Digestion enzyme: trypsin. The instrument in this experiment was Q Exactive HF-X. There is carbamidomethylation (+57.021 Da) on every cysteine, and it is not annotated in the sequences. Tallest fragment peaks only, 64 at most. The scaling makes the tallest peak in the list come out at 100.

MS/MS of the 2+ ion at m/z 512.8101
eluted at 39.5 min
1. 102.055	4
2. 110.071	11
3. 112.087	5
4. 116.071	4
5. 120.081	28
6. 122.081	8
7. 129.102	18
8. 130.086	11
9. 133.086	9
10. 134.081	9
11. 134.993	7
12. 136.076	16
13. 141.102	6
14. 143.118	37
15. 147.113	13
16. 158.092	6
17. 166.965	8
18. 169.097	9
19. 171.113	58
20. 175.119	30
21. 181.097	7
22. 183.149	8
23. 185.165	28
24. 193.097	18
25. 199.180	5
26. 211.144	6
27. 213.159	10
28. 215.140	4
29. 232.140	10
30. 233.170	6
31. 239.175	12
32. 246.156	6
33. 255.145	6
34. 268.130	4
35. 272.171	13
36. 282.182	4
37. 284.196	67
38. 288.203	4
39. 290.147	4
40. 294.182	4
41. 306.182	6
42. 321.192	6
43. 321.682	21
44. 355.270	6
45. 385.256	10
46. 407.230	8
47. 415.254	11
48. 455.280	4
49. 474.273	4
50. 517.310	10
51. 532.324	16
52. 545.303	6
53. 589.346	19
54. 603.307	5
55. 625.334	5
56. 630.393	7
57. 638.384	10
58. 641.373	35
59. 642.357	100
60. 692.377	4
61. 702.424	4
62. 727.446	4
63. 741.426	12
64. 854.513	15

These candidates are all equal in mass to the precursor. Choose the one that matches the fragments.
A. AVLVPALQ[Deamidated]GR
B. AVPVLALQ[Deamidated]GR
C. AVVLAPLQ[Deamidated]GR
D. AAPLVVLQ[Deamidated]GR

A
Matched b and y ions stand at 9 for A, 6 for B, 7 for C and 3 for D.

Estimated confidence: 0.98
Peak labels: 642.357 (y6), 284.196 (b3), 171.113 (b2), 143.118 (a2), 175.119 (y1), 185.165 (internal-VL-CO), 321.682 (y6++), 854.513 (y8), 741.426 (y7), 232.140 (y2), 213.159 (internal-VL), 169.097 (internal-PA), 545.303 (y5), 158.092 (y1-NH3), 141.102 (internal-PA-CO), 625.334 (y6-NH3), 112.087 (imm. R-NH3), 282.182 (internal-PAL)